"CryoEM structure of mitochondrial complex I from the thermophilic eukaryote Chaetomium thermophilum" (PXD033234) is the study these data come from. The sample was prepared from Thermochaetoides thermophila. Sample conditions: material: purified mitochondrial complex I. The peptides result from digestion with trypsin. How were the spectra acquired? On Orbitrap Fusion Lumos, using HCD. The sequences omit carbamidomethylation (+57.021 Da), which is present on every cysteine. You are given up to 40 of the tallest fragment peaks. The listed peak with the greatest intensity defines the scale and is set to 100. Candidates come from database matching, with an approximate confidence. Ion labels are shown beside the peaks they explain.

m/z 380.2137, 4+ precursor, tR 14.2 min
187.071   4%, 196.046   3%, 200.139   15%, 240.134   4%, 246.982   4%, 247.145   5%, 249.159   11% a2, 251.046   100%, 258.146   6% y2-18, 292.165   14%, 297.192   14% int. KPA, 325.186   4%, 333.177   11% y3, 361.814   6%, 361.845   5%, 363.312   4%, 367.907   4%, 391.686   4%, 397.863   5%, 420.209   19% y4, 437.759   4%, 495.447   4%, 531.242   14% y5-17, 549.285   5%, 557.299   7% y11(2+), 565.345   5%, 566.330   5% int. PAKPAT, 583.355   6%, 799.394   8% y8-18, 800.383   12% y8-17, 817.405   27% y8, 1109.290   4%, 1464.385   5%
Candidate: IYKPAKPATQSGEK 90%
Chemical formula: C68H112N18O21
Monoisotopic mass: 1516.8249 Da
Error: +0.5 ppm
Bonds covered: 4 of 13
Organism: Chaetomium thermophilum
Neutral mass: 1516.826 Da
Order not fixed by the main ion series: I1-K3, P4-K6, P7-Q10, G12-K14